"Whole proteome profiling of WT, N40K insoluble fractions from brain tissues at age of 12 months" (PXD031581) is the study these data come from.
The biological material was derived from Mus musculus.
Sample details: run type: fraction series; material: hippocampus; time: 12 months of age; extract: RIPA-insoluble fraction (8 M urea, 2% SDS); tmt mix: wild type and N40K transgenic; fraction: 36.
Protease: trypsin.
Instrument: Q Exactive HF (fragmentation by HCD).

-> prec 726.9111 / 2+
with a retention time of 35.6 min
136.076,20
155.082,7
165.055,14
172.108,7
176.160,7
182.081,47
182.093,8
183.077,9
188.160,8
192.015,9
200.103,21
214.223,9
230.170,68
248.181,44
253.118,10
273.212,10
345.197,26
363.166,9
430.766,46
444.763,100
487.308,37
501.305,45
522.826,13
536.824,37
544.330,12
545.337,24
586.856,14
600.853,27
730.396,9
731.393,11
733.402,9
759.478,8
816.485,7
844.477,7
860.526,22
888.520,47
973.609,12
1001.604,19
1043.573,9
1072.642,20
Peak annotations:
136.076,imm Y
172.108,internal-AQ-28
182.081,y1
200.103,internal-AQ
230.170,intact tag
253.118,y2
345.197,b1
363.166,y3-18
444.763,b4^2+
501.305,b5^2+
536.824,b6^2+
544.330,internal-K[TMT6plex]GE
600.853,b7^2+
759.478,b3
860.526,a4
888.520,b4
973.609,a5
1001.604,b5
1072.642,b6
Putative IDs: {"[TMT6plex]-DK[TMT6plex]GEIAQAY": "99%"}
Modified residues: a TMT 6/10/11-plex tag on the N-terminus and a TMT 6/10/11-plex tag on K2 | Elemental formula: C59[13C]8H107N13[15N]2O20 | Calculated mass: 1451.8026 Da | Precursor error: +3.5 ppm | Share of listed intensity explained: 64% | Cleavages seen: 7 of 8 | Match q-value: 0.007 | Protein match: Unconventional myosin-Va (Myo5a, Q99104) | Protein positions: 1304-1312 | Measured neutral mass: 1451.808 Da | Cleavage: one end was not made by the enzyme